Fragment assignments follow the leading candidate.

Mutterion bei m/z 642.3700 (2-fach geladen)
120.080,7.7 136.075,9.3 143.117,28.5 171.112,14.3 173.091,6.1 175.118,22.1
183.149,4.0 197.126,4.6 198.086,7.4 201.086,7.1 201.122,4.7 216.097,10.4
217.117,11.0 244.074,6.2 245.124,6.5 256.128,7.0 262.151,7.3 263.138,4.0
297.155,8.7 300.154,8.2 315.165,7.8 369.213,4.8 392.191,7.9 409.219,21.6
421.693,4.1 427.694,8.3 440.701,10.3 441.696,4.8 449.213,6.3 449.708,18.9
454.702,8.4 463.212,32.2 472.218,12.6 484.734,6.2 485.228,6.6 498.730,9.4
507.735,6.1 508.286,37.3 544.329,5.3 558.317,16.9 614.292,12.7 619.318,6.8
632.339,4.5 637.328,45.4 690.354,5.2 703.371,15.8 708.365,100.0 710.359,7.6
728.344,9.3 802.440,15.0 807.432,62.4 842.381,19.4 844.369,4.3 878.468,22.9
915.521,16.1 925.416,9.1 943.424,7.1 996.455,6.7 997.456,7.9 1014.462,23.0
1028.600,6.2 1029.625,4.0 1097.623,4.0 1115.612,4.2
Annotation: y1+ 175.12; b2+ 256.13; b3+ 369.21; y6+ 632.34; y7+ 703.37; y8+ 802.44; y9+ 915.52; y10+ 1028.60
Proposed peptide: [Carbamidomethyl]-TPILVATDVAAR
Estimated confidence: 35%

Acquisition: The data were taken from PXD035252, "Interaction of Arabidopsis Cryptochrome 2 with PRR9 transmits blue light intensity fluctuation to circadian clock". Species sampled: Arabidopsis thaliana. The proteins were cleaved with trypsin. Run on Orbitrap Fusion Lumos, fragmented with HCD.